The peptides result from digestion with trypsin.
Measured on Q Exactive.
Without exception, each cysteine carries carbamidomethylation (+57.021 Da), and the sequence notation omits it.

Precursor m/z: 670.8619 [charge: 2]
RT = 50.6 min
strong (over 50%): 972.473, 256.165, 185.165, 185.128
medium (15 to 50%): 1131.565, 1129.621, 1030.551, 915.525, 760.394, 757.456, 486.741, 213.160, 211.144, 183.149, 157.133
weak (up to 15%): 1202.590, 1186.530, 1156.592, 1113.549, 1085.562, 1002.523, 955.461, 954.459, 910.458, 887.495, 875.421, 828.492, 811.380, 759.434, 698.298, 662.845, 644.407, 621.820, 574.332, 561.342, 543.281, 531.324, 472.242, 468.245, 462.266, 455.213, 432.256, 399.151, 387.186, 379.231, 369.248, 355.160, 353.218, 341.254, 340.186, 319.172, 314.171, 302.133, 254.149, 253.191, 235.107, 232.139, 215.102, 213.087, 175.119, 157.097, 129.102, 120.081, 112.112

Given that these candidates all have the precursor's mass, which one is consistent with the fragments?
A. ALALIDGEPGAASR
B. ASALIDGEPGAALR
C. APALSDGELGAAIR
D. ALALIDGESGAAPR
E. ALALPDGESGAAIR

Best fit: E
Number of matched b and y ions: 9 for A, 1 for B, 2 for C, 9 for D and 12 for E.

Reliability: 99%
Marked peaks: a2 at 157.13, y1 at 175.12, internal LP-28 at 183.15, b2 at 185.13, internal LP at 211.14, internal PD at 213.09, b3 at 256.17, a4 at 341.25, b4 at 369.25, internal PDGE at 399.15, y10(2+) at 486.74, y11(2+) at 543.28, y6 at 574.33, y8 at 760.39, y9 at 875.42, y10-18 at 954.46, y10 at 972.47, y11 at 1085.56, y12 at 1156.59